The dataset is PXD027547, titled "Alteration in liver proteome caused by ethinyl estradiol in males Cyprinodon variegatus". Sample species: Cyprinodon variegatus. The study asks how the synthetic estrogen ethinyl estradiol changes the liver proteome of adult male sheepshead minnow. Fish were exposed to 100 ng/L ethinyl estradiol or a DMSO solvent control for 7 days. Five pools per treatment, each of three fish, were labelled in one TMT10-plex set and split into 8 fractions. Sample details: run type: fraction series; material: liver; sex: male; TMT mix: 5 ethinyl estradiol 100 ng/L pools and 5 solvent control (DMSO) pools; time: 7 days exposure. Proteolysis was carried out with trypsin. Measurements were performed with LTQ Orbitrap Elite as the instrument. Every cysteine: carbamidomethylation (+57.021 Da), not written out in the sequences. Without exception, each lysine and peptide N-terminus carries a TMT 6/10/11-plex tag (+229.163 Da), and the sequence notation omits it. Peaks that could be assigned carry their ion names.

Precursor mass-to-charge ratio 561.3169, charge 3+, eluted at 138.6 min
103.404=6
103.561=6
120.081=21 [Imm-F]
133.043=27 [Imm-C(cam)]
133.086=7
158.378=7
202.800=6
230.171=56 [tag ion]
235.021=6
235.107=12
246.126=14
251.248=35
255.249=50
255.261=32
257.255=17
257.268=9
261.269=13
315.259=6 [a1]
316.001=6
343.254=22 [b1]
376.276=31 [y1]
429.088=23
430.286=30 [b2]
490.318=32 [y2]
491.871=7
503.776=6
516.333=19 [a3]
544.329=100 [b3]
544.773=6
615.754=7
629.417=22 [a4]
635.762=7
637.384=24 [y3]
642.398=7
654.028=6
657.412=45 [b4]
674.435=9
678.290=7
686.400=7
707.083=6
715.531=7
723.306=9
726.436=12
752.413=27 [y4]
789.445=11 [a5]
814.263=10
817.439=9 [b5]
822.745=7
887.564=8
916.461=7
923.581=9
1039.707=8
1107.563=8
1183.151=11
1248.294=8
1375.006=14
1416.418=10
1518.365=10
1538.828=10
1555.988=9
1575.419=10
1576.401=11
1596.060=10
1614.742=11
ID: LSNLCIDFNK (confidence 0.99)
Modifications: only the fixed ones; Explained intensity: 48%; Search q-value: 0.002; From protein: Thimet oligopeptidase (A0A3Q2CY70); Location: 168-177; Order not shown by the fragments: none